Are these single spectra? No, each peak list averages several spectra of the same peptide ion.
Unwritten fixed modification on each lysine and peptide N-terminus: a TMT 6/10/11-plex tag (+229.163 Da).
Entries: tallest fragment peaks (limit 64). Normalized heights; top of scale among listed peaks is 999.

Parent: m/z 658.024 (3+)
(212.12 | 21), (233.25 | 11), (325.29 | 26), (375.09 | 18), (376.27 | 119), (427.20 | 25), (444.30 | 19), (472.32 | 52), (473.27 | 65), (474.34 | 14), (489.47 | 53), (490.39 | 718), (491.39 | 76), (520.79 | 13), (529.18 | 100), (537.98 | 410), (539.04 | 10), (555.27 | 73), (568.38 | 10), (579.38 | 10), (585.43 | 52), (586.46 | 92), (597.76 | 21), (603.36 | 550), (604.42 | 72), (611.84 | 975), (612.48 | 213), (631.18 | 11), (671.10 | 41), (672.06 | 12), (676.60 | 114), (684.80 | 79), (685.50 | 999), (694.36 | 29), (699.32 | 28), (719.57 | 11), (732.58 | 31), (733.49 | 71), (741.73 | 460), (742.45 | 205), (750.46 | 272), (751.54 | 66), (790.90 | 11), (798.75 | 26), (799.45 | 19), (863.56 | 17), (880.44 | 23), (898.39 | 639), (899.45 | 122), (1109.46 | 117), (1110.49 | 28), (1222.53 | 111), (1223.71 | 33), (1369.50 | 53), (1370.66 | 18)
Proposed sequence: SFDDGFPNLFINK
Confidence: 99%
Competing matches: none close
Modified residues: only the fixed ones
Formula: C87[13C]8H140N18[15N]2O25
Share of listed intensity explained: 85%
Bond coverage: 7 of 12
Order not fixed by the main ion series: S1-D4, G5-F6, P7-N8
Peak annotations: [(376.27, "y1"), (490.39, "y2"), (603.36, "y3"), (750.46, "y4"), (863.56, "y5"), (537.98, "y7(2+)"), (694.36, "b4"), (898.39, "b6"), (1109.46, "b8"), (555.27, "b8(2+)"), (1222.53, "b9"), (685.50, "b10(2+)"), (741.73, "b11(2+)"), (798.75, "b12(2+)"), (472.32, "y2-H2O"), (473.27, "y2-NH3"), (585.43, "y3-H2O"), (586.46, "y3-NH3"), (880.44, "b6-H2O"), (676.60, "b10-H2O(2+)"), (611.84, "b9(2+) or y8(2+)"), (474.34, "y2-NH3 iso1"), (491.39, "y2 iso1"), (604.42, "y3 iso1"), (751.54, "y4 iso1"), (899.45, "b6 iso1"), (1110.49, "b8 iso1"), (1223.71, "b9 iso1")]

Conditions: Species: Zea mays. Fragmentation: CID. Fragments were measured at unit resolution, so match them within 0.5 m/z.